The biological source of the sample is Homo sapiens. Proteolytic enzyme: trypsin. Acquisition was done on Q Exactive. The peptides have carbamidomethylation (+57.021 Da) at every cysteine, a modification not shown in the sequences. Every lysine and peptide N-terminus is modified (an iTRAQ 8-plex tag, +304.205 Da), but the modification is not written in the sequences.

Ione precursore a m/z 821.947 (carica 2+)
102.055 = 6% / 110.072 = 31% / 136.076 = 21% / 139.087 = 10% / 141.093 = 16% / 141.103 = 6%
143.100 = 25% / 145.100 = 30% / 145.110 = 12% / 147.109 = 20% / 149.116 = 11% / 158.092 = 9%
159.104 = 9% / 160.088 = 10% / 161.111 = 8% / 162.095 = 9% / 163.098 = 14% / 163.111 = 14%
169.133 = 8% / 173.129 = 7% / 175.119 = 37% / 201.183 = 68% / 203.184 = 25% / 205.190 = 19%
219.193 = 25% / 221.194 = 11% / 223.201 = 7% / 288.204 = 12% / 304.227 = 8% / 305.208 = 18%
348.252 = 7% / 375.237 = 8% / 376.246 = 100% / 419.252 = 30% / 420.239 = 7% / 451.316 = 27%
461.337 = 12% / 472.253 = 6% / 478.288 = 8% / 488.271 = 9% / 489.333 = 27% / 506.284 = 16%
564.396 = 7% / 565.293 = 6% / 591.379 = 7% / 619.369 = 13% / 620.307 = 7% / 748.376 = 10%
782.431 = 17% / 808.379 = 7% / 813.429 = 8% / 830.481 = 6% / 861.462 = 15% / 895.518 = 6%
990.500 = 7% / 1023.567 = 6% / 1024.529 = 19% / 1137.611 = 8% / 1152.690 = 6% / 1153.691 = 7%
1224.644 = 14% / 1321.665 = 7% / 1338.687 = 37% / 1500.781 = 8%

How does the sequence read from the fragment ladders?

A precursor at m/z 821.947 with charge 2+ means a neutral mass of 1641.879 Da.

y ions: C-terminus first, starting mass water plus a proton (19.018):
y1 175.119: +156.101 = R
y2 288.204: +113.085 = L/I
y3 375.237: +87.033 = S
y5 620.307: +245.070 = tentatively M + N, order unknown
y6 748.376: +128.069 = Q
y7 861.462: +113.086 = L/I
y8 1024.529: +163.067 = Y
y9 1137.611: +113.082 = L/I
y10 1224.644: +87.033 = S
Delta (MH+ - last y): 418.24 = N with the terminal +304.21

The b series is read from the N-terminus and starts from a proton (1.007):
b1 419.252: +418.245 = N with the terminal +304.21
b2 506.284: +87.032 = S
b3 619.369: +113.085 = L/I
b4 782.431: +163.062 = Y
b5 895.518: +113.087 = L/I
b6 1023.567: +128.049 = Q

The steps fix NSLYLQ{245.070}SLR, where a mass stands for residues that they leave open. L is written for L/I.

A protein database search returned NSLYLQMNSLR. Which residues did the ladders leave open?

MN weighs 245.083, for the gap of 245.070.
Total: 1641.882 Da calculated, 1641.879 Da from the precursor.

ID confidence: 99%
Peaks accounted for: 136.076 imm. Y, 158.092 y1-NH3, 175.119 y1, 288.204 y2, 375.237 y3, 419.252 b1, 472.253 y4-NH3, 478.288 a2, 488.271 b2-H2O, 506.284 b2, 591.379 a3, 619.369 b3, 620.307 y5, 748.376 y6, 782.431 b4, 813.429 precursor-NH3++, 861.462 y7, 895.518 b5, 1023.567 b6, 1024.529 y8, 1137.611 y9, 1224.644 y10, 1338.687 b9-NH3